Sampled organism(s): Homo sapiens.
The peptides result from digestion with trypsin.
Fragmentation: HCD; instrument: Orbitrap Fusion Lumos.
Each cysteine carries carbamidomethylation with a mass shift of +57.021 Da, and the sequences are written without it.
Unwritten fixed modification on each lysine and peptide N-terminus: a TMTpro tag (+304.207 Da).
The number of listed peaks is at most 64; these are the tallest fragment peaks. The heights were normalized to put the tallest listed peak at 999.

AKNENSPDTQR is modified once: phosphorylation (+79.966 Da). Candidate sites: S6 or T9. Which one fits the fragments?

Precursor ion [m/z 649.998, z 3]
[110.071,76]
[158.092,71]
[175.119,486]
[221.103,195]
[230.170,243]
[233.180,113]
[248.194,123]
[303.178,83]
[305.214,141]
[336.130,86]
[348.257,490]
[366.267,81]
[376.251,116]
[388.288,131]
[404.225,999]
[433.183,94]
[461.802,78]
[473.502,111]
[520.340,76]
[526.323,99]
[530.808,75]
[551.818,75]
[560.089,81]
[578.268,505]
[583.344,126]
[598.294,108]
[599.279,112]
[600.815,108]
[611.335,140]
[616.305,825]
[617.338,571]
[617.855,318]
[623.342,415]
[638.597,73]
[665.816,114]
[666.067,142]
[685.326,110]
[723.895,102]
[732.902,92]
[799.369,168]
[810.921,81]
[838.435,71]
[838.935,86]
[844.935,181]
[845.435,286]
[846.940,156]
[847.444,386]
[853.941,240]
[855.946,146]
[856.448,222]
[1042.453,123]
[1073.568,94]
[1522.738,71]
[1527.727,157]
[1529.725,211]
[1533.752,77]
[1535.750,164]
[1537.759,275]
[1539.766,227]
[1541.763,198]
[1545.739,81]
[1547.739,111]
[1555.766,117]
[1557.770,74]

S6 is the site: AKNENS[+79.9663]PDTQR. The site that agrees with y3 at 404.225 and y5 at 616.305 is S6 and not T9.

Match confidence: 99%
Peak annotations: 158.092 is y1-NH3 | 175.119 is y1 | 303.178 is y2 | 305.214 is intact tag | 348.257 is a1 | 376.251 is b1 | 404.225 is y3 | 461.802 is b3(2+) | 526.323 is b4(2+) | 583.344 is b5(2+) | 598.294 is y5-H2O | 599.279 is y5-NH3 | 616.305 is y5 | 617.338 is precursor-H3PO4(3+) | 617.855 is b6-H3PO4(2+) | 685.326 is y6-H3PO4 | 723.895 is b8-H3PO4(2+) | 799.369 is y7-H3PO4 | 1042.453 is y9-H3PO4 | 1527.727 is b8-NH3